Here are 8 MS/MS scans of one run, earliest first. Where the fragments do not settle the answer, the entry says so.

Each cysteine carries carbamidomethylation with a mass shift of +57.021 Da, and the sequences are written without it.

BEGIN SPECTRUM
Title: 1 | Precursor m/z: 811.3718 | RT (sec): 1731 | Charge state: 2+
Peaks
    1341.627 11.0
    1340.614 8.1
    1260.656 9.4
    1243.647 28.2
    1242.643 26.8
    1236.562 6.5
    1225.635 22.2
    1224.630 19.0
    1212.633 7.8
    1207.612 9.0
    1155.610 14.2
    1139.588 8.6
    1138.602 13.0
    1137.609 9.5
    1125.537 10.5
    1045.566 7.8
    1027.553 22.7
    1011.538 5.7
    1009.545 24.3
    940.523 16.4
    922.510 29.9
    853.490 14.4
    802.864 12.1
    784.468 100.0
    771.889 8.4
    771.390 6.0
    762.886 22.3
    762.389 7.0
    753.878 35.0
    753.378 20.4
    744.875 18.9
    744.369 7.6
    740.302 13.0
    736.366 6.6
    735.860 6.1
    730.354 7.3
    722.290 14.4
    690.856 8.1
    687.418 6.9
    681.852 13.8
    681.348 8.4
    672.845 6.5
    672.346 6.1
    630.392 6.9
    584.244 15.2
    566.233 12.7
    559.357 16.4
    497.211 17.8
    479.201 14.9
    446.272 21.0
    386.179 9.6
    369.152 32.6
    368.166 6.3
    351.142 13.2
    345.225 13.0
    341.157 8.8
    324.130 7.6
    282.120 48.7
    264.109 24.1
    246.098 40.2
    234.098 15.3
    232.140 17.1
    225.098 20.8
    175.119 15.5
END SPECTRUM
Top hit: GSHSQSSS[+79.9663]PGALTLGR
Posterior probability: 0.95
Could also be: none found
Theoretical neutral mass: 1620.7257 Da
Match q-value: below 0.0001
Interpreted peaks: y8+ = 784.47, b3+ = 282.12, b4+ = 369.15, y13-H3PO4+ isotope = 1243.65, y13-H3PO4+ = 1242.64, b3-H2O+ = 264.11, y11-H3PO4+ = 1027.55, y4+ = 446.27, int(SH) = 225.10, b5+ = 497.21, y2+ = 232.14, y5+ = 559.36, y10-H3PO4+ = 940.52, y1+ = 175.12, b6+ = 584.24, b5-H2O+ = 479.20, y9-H3PO4+ = 853.49, y12-H3PO4+ = 1155.61, b4-H2O+ = 351.14, b8-H3PO4+ = 740.30, y3+ = 345.23, b6-H2O+ = 566.23, parent-NH3++ = 802.86, y13+ isotope = 1341.63, y11+ = 1125.54, a4+ = 341.16, y13+ = 1340.61, parent-H3PO4++ = 762.39, y6+ = 630.39, y7+ = 687.42, y12-NH3+ = 1236.56

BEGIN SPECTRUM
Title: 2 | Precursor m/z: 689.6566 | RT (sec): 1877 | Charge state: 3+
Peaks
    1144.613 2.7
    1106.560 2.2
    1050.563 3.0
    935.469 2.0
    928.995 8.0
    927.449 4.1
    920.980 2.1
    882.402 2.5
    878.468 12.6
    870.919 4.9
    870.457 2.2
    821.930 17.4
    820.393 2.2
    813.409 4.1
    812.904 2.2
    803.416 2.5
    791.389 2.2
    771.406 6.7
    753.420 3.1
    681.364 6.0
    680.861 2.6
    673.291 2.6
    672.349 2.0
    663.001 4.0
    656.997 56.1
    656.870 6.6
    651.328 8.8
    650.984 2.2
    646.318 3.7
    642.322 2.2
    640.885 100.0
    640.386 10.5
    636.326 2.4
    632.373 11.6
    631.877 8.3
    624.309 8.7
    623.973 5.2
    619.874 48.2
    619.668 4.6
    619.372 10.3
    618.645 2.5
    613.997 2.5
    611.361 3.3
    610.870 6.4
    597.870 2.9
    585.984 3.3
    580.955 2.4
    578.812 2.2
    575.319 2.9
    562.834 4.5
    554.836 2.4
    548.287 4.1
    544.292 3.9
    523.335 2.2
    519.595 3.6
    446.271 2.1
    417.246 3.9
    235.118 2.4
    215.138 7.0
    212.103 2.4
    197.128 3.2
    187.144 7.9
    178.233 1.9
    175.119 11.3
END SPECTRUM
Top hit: VPTDREDS[+79.9663]QRIDELSAR
Posterior probability: 0.95
Could also be: none found
Theoretical neutral mass: 2065.9430 Da
Interpreted peaks: parent-H3PO4+++ = 657.00, y1+ = 175.12, y9++ = 544.29, b2+ = 197.13, y5+ = 575.32, b8-H3PO4+ = 882.40, y7+ = 803.42, y11-H3PO4++ = 636.33, y10-H3PO4++ = 578.81, y4+ = 446.27, y16-H3PO4++ = 935.47

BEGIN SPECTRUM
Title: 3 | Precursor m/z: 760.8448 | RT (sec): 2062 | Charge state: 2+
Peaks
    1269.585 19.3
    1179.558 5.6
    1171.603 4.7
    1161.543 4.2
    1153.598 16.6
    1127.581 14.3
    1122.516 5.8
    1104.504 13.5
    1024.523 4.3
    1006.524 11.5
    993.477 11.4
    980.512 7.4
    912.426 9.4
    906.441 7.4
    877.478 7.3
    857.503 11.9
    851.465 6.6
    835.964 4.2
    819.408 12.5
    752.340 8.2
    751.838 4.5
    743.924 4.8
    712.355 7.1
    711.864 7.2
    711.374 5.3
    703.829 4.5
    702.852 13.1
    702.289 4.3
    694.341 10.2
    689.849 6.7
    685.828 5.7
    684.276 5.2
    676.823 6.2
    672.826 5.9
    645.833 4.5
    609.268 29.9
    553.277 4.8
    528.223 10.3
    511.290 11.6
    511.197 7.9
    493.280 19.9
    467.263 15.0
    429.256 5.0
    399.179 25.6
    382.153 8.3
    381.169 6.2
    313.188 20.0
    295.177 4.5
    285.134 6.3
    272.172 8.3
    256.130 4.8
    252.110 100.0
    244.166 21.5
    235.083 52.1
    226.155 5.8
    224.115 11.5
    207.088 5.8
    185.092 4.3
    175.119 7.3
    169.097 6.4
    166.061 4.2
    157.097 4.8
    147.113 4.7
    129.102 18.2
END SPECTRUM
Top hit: NHFESSPLPTS[+79.9663]PK
Posterior probability: 0.98
Could also be: none found
Theoretical neutral mass: 1519.6708 Da
Interpreted peaks: b2+ = 252.11, b2-NH3+ = 235.08, y5+ = 609.27, b3+ = 399.18, y2+ = 244.17, y3-H3PO4+ = 313.19, y11+ = 1269.59, y1-H2O+ = 129.10, y10-H2O+ = 1104.50, y7+ = 819.41, y5-H3PO4+ = 511.29, a2+ = 224.12, y9+ = 993.48, b4+ = 528.22, b8+ = 912.43, b3-NH3+ = 382.15, parent-NH3++ = 752.34, b4-NH3+ = 511.20, y8+ = 906.44, parent-H3PO4++ = 711.86, int(HF) = 285.13, b3-H2O+ = 381.17, y10+ = 1122.52, y2-H2O+ = 226.16, b11-H3PO4+ = 1179.56, b6-H2O+ = 684.28, int(SP-CO) = 157.10, y1+ = 147.11, y11-H3PO4+ = 1171.60, parent-H2O++ = 751.84, y12++ = 703.83, b6+ = 702.29, int(SP) = 185.09

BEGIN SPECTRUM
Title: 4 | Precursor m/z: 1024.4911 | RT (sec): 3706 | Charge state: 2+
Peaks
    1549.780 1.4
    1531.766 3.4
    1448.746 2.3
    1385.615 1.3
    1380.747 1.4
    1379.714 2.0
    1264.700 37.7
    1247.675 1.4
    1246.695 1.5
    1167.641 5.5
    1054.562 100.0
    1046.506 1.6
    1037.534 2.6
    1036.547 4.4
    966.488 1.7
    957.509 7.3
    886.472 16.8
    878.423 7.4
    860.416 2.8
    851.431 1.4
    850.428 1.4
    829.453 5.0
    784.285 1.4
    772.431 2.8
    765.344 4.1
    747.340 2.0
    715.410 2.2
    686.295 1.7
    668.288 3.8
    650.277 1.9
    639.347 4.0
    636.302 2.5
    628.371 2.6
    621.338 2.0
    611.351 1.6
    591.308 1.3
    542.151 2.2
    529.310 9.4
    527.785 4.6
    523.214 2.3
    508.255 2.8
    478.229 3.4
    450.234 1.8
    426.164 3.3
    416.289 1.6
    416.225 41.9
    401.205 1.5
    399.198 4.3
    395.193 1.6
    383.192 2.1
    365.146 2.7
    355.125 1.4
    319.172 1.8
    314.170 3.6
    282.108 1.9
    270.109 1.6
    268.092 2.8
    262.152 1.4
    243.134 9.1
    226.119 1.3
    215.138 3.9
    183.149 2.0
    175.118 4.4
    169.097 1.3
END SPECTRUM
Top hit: LEASTS[+79.9663]DPLPAGGGSVLPGSR
Posterior probability: 0.65
Could also be: LEAST[+79.9663]SDPLPAGGGSVLPGSR, 0.30
Same sequence; the site is what is uncertain.
Interpreted peaks (first sequence): y12+ = 1054.56, y4+ = 416.23, y14+ = 1264.70, y10+ = 886.47, y5+ = 529.31, b2+ = 243.13, y11+ = 957.51, y13+ = 1167.64, y9+ = 829.45, y12++ = 527.79, y1+ = 175.12, y12-H2O+ = 1036.55, y4-NH3+ = 399.20, a2+ = 215.14, b3+ = 314.17, y8+ = 772.43, y6+ = 628.37, y12-NH3+ = 1037.53, y16-H3PO4+ = 1448.75, y7+ = 715.41, b4-H2O+ = 383.19, y3+ = 319.17, b7-H3PO4+ = 686.30, y6-NH3+ = 611.35, y14-H2O+ = 1246.70, b4+ = 401.21, y2+ = 262.15, y14-NH3+ = 1247.68, int(PAG) = 226.12, int(PA) = 169.10

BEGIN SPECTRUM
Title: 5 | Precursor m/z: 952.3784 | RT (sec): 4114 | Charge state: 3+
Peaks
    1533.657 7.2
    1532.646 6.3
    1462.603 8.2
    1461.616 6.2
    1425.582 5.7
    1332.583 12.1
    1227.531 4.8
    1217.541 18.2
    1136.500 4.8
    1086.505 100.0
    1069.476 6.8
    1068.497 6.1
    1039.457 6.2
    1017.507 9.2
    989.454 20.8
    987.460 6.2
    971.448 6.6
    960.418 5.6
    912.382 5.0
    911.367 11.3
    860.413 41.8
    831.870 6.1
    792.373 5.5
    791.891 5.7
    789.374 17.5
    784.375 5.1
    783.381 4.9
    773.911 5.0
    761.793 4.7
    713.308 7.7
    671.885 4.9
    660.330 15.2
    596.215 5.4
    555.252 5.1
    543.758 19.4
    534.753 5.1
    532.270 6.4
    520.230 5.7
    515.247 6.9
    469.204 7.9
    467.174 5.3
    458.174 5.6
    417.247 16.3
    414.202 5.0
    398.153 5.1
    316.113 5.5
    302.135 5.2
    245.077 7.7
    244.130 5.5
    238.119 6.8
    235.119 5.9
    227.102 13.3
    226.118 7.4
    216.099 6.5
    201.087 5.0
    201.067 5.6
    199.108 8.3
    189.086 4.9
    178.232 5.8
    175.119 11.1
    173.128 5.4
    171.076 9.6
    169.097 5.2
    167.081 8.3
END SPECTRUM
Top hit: QSMS[+79.9663]SQS[+79.9663]LDKAAEDMPEAEQDLER
Posterior probability: 0.30
Could also be: QSMSS[+79.9663]QS[+79.9663]LDKAAEDMPEAEQDLER, 0.25; QSMS[+79.9663]S[+79.9663]QSLDKAAEDMPEAEQDLER, 0.25; QS[+79.9663]MSSQS[+79.9663]LDKAAEDMPEAEQDLER, 0.05
Same sequence; the site is what is uncertain.
Interpreted peaks (first sequence): y9+ = 1086.51, y7+ = 860.41, y8+ = 989.45, y9++ = 543.76, y10+ = 1217.54, y6+ = 789.37, y3+ = 417.25, y5+ = 660.33, int(PE) = 227.10, y11+ = 1332.58, y1+ = 175.12, int(PE-CO) = 199.11, int(ED) = 245.08, y13+ isotope = 1533.66, y4-NH3+ = 515.25, y9-NH3+ = 1069.48, y8-H2O+ = 971.45, b2+ = 216.10, y4+ = 532.27, y13+ = 1532.65, y12+ = 1461.62, y9-H2O+ = 1068.50, b13-H3PO4+ = 1425.58, int(AED) = 316.11, int(DK) = 244.13, y9-H2O++ = 534.75, int(AE) = 201.09

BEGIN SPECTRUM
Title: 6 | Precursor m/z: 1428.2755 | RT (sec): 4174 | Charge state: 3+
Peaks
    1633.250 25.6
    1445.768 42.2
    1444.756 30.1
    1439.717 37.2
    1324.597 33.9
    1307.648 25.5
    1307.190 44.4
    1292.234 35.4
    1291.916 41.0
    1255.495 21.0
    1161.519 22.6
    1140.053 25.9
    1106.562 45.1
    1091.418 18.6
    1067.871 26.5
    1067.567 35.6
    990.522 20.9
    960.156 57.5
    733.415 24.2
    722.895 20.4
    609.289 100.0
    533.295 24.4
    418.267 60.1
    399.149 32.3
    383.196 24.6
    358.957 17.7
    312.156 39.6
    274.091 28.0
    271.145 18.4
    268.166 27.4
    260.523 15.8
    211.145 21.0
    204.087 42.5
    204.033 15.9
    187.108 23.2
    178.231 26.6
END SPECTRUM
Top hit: DVPLGPEDPKEEDGS[+79.9663]FDYS[+79.9663]DEDNKPLQGSQTSLDGTIK
Posterior probability: 0.30
Could also be: DVPLGPEDPKEEDGSFDY[+79.9663]S[+79.9663]DEDNKPLQGSQTSLDGTIK, 0.15; DVPLGPEDPKEEDGS[+79.9663]FDY[+79.9663]SDEDNKPLQGSQTSLDGTIK, 0.15
Same sequence; the site is what is uncertain.
Interpreted peaks (first sequence): int(PLGPED) = 609.29, y4+ = 418.27, y11+ = 1106.56, y14+ isotope = 1445.77, b3+ = 312.16, y14+ = 1444.76, int(PLG) = 268.17, y5+ = 533.30, y7+ = 733.42, a2+ = 187.11, y14++ = 722.90

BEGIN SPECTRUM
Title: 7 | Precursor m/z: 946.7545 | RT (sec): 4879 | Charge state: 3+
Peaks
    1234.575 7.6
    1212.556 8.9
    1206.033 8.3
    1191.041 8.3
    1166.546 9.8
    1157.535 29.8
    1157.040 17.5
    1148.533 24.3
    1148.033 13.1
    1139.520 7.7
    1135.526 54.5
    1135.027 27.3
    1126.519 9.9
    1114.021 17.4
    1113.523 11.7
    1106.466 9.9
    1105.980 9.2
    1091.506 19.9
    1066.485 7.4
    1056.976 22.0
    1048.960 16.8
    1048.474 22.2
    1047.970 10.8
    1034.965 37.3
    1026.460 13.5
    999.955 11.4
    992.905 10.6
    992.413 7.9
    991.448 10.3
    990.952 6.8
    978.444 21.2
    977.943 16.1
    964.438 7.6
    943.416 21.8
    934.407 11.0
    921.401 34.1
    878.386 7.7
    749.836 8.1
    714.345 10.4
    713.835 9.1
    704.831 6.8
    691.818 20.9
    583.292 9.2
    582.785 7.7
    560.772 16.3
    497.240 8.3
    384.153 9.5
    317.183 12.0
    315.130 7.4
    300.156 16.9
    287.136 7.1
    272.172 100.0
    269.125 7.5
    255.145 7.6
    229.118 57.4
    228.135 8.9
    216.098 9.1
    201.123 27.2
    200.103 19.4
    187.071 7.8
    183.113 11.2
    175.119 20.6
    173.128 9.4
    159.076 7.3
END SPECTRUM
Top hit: LDAQSLNLSQEDFDRYMSGQTS[+79.9663]PR
Posterior probability: 0.80
Could also be: LDAQSLNLSQEDFDRYMS[+79.9663]GQTSPR, 0.15
Same sequence; the site is what is uncertain.
Interpreted peaks (first sequence): y2+ = 272.17, b2+ = 229.12, y20-H3PO4++ isotope = 1157.54, a2+ = 201.12, b18-H2O++ = 1048.47, y18-H3PO4++ = 1056.98, y16-H3PO4++ = 943.42, y1+ = 175.12, int(AQ) = 200.10, y20-H3PO4++ = 1157.04, y19-H3PO4++ isotope = 1114.02, b3+ = 300.16, y17++ = 1048.96, y19-H3PO4++ = 1113.52, y17-H3PO4++ = 999.96, y7-H3PO4+ = 714.35, y18++ = 1105.98, y10-H3PO4++ isotope = 583.29, int(QS) = 216.10, y12-H3PO4++ = 713.84, int(LN) = 228.14, y20++ = 1206.03, b5-H2O+ = 497.24, y16++ = 992.41, int(DA) = 187.07, y10-H3PO4++ = 582.79, y2-NH3+ = 255.15, int(AQS-H2O) = 269.13, int(DAQ) = 315.13, int(DA-CO) = 159.08, int(AQS) = 287.14

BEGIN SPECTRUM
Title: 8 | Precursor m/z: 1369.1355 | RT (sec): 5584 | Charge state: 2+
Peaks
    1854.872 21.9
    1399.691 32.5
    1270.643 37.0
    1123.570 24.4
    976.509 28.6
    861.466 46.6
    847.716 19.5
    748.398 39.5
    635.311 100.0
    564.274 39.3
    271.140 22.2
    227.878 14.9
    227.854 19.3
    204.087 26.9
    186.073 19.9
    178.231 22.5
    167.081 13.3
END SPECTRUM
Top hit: AAQSSVTAS[+79.9663]PQTEEFFDLIASSQSR
Posterior probability: 0.55
Could also be: AAQSS[+79.9663]VTASPQTEEFFDLIASSQSR, 0.10; AAQS[+79.9663]SVTASPQTEEFFDLIASSQSR, 0.10; AAQSSVT[+79.9663]ASPQTEEFFDLIASSQSR, 0.10
Same sequence; the site is what is uncertain.
Interpreted peaks (first sequence): y6+ = 635.31, y8+ = 861.47, y7+ = 748.40, y5+ = 564.27, y11+ = 1270.64, y12+ = 1399.69, y9+ = 976.51, y10+ = 1123.57, b3+ = 271.14, y16+ = 1854.87

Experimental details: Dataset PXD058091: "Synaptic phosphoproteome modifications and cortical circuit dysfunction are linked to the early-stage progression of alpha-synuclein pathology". Taxon: Mus musculus. Mice were injected in the cortex or striatum with mouse alpha-synuclein preformed fibrils (PFFs) or monomeric alpha-synuclein as control to model early synucleinopathy. Phosphoproteomics of sensorimotor cortex homogenates 3 months post-injection compares PFF- versus monomer-injected animals for each injection site. Conditions of this sample: strain: C57; material: sensorimotor cortex homogenate; treatment: monomeric alpha-synuclein (control); time: 3 months post-injection; extract: phosphopeptide enrichment (PolyMAC). enzyme=trypsin. Setup: Orbitrap Fusion Lumos, HCD.